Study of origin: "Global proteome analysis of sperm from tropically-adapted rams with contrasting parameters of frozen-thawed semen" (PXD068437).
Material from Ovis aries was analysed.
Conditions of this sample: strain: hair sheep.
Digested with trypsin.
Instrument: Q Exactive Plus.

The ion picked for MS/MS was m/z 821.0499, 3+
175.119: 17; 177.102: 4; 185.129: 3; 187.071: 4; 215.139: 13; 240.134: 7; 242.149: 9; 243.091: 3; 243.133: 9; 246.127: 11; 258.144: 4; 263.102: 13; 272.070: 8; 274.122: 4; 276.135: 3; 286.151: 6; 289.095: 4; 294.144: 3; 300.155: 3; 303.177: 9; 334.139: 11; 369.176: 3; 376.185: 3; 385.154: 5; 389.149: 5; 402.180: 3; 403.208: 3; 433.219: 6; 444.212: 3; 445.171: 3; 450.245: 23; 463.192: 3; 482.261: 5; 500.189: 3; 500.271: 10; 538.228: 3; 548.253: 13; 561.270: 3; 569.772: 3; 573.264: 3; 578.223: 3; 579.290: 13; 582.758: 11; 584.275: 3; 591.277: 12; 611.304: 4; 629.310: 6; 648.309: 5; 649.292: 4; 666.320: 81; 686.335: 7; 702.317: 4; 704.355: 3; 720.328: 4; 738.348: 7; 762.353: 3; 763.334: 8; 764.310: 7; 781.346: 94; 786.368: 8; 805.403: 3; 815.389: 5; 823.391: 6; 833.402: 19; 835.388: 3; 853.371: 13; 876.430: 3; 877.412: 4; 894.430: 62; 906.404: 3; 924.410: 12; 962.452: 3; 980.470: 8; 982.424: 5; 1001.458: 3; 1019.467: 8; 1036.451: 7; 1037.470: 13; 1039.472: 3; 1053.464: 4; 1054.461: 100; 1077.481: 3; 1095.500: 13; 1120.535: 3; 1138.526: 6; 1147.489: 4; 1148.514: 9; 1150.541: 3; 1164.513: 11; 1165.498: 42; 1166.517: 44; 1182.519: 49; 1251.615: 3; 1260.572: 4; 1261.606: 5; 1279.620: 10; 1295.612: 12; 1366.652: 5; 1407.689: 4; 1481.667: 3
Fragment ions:
y1 +R	175.119
y2 +Q	303.177
y3 +F	450.245
y4 +E	579.290
y5 +S	666.320
y6 +D	781.346
y7 +L	894.430
y8 +C[Carbamidomethyl]	1054.461
y9 +Q	1182.519
y10 +L	1295.612
y10 2+	648.309
y11 +A	1366.652
y12 +D	1481.667
b2 +LE	243.133
b4 +KE	500.271
b5 +E	629.310
b6 +G	686.335
b7 +F	833.402
b8 +F	980.470
b9 +D	1095.500
b9 2+	548.253
b11 +AL	1279.620
b12 +Q	1407.689
y2-NH3	286.151
y3-NH3	433.219
y5-NH3	649.292
y6-H2O	763.334
y7-NH3	877.412
y8-H2O	1036.451
y9-H2O	1164.513
y9-NH3	1165.498
y9-H2O 2+	582.758
b4-H2O	482.261
b5-H2O	611.304
b9-H2O	1077.481
b10-H2O	1148.514
b11-H2O	1261.606
a2	215.139
a7	805.403
internal AL	185.129
internal EG	187.071
internal EK-H2O	240.134
internal LQ	242.149
internal C[Carbamidomethyl]L-CO	246.127
internal EK	258.144
internal FD	263.102
internal C[Carbamidomethyl]L	274.122
internal FQ	276.135
internal QC[Carbamidomethyl]	289.095
internal DAL	300.155
internal EGF	334.139
internal C[Carbamidomethyl]LD	389.149
internal LQC[Carbamidomethyl]	402.180
internal KEEG	444.212
Putative IDs:
- LEKEEGFFDALQC[Carbamidomethyl]LDSEFQR, probability 0.99
Modifications: carbamidomethylation on C13
Elemental formula: C108H161N27O37S
Error: +0.5 ppm
Bonds covered: 17 of 19
Measured neutral mass: 2460.128 Da
Stretches of unproven order: L1-E2, K3-E4